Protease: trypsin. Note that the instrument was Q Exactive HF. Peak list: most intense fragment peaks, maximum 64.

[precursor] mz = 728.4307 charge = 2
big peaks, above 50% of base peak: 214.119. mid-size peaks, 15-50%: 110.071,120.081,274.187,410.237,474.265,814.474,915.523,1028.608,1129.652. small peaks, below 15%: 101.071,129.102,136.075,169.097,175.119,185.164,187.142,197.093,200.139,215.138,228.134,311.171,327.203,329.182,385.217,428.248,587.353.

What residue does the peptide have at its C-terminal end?
K, lysine.

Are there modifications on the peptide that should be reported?
None.

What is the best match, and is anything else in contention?
VNITITGAVIAQQK [high]

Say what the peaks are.
imm. Q: 101.07
y1-H2O: 129.10
int IT-CO: 187.14
b2-NH3: 197.09
int NI-CO: 200.14
b2: 214.12
int IT: 215.14
int NI: 228.13
int NIT-H2O: 311.17
b3: 327.20
int NIT: 329.18
y3-H2O: 385.22
b4-H2O: 410.24
b4: 428.25
y4: 474.27
y5: 587.35
y8: 814.47
y9: 915.52
y10: 1028.61
y11: 1129.65

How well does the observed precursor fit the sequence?
Taking 728.4301 as the calculated m/z, the error equals +0.8 ppm.

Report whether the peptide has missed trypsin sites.
No, none.

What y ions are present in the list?
y4, y5, y8, y9, y10 and y11.

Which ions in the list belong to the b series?
b2, b3 and b4.